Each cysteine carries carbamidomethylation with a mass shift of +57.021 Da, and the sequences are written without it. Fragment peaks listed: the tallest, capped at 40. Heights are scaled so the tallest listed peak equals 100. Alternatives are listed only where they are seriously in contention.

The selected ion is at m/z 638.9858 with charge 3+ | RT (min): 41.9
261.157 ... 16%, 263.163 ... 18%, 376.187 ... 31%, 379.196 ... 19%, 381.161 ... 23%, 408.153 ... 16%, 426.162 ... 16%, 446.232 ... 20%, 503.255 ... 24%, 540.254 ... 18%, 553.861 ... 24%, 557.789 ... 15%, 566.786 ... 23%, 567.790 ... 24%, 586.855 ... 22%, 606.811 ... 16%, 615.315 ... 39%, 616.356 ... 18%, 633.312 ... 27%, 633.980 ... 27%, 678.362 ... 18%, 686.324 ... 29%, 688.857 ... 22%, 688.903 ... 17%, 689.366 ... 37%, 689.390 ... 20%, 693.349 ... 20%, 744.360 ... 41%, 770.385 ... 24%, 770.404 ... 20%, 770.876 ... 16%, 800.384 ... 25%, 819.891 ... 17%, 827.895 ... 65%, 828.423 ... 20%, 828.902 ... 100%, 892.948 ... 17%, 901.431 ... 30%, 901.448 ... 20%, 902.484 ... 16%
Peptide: LFDYFPKPYPNSEAAR
Confidence in the match: high, 99%
Mods: none | Intensity explained: 41% | Cleavages seen: 8 of 15 | Protein's organism: Homo sapiens | Measured neutral mass: 1913.936 Da
Annotation: 261.157: b(2) | 376.187: b(3) | 426.162: int(FDY) | 446.232: y(4) | 557.789: y(10)-H2O^2+ | 566.786: y(10)^2+ | 606.811: y(11)-NH3^2+ | 615.315: y(11)^2+ | 633.312: p-NH3^3+ | 686.324: b(5) | 688.857: y(12)^2+ | 744.360: y(7) | 770.385: y(13)^2+ | 827.895: y(14)^2+ | 901.431: y(15)^2+

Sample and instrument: Species in the dataset: Homo sapiens and Sus scrofa domesticus. Protease: trypsin. Acquired on Bruker Daltonics timsTOF series.